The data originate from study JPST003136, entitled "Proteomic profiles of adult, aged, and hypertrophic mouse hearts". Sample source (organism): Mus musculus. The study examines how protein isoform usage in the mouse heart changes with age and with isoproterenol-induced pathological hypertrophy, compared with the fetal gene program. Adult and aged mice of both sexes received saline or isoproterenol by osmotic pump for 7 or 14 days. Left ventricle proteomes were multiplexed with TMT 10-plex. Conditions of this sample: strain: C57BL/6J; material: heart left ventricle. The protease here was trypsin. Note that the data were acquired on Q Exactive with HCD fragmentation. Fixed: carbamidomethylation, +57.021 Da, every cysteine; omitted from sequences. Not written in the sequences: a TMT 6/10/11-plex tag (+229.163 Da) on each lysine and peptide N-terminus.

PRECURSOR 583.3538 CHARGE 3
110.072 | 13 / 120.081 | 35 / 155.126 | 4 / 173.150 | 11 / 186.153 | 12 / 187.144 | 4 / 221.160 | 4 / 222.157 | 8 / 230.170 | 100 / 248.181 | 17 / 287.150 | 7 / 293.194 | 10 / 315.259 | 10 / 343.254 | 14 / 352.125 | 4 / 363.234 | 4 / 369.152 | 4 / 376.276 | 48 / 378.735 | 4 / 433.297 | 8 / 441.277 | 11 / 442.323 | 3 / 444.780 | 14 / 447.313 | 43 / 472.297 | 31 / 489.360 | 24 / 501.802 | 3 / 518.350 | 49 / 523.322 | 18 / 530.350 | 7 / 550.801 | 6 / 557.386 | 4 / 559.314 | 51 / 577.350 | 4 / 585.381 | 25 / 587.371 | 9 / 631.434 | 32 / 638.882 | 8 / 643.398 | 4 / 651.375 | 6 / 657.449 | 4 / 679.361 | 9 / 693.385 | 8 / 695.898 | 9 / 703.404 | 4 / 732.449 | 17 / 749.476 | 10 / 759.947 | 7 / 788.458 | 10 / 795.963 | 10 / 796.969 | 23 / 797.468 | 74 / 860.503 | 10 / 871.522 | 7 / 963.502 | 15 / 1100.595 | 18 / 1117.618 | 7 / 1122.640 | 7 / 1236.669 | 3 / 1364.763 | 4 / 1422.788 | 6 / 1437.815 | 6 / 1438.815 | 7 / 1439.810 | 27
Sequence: LELFRNDIAAK
Estimated confidence: high, 99%
Modified residues: only the fixed ones | Molecular formula: C74[13C]8H136N18[15N]2O21 | Mass error: -0.1 ppm | Bonds covered: 10 of 10 | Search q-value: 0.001 | Specificity: one end was not made by the enzyme | Order not fixed by the main ion series: none
Peak identities:
| m/z | ion |
|---|---|
| 230.170 | cleaved tag |
| 559.314 | b7++ |
| 518.350 | y3 |
| 376.276 | y1 |
| 447.313 | y2 |
| 120.081 | immonium F |
| 631.434 | y4 |
| 472.297 | b2 |
| 585.381 | b3 |
| 1100.595 | b7-NH3 |
| 732.449 | b4 |
| 343.254 | b1 |
| 444.780 | b5++ |
| 860.503 | y6 |
| 315.259 | a1 |
| 638.882 | y9++ |
| 1117.618 | b7 |
| 871.522 | b5-NH3 |
| 651.375 | b9++ |
| 550.801 | b7-NH3++ |
| 557.386 | a3 |
| 703.404 | y10++ |
| 577.350 | parent-H2O+++ |
| 501.802 | b6++ |